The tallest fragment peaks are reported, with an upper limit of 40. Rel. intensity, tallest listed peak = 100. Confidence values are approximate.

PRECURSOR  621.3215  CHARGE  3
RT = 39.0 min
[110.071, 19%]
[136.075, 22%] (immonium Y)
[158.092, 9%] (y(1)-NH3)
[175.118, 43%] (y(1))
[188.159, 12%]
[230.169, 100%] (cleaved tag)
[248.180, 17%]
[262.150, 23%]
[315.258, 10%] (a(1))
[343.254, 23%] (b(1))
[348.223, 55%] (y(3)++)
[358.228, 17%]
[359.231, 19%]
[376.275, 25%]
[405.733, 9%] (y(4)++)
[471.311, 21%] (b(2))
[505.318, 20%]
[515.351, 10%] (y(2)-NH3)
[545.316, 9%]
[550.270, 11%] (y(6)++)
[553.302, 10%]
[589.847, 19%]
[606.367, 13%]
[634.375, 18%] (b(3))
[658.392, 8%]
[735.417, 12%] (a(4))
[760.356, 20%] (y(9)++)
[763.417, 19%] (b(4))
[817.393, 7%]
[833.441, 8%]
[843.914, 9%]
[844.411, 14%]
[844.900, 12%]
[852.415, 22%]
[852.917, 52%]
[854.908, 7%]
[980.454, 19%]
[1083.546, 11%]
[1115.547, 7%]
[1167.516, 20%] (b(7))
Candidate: [TMT6plex]-LQYEC[Carbamidomethyl]EDYK[TMT6plex]R
Probability: 99%
Modifications: a TMT 6/10/11-plex tag on the N-terminus, carbamidomethylation on C5 and a TMT 6/10/11-plex tag on K9
Calculated mass: 1860.9446 Da
Cleavages seen: 7 of 9
From protein: E3 ubiquitin-protein ligase DZIP3 (Dzip3, Q7TPV2)
Measured neutral mass: 1860.943 Da
Stretches of unproven order: C5-E6, Y8-K9

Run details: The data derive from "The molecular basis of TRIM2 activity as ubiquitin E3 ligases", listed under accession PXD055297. Organisms in this study: Homo sapiens and Mus musculus. Conditions of this sample: method: TMT isobaric labelling, high pH reversed-phase fractionation, nanoLC-MS/MS DDA; fraction: fraction 10. The proteins were cleaved with trypsin. Method used for fragmentation: HCD.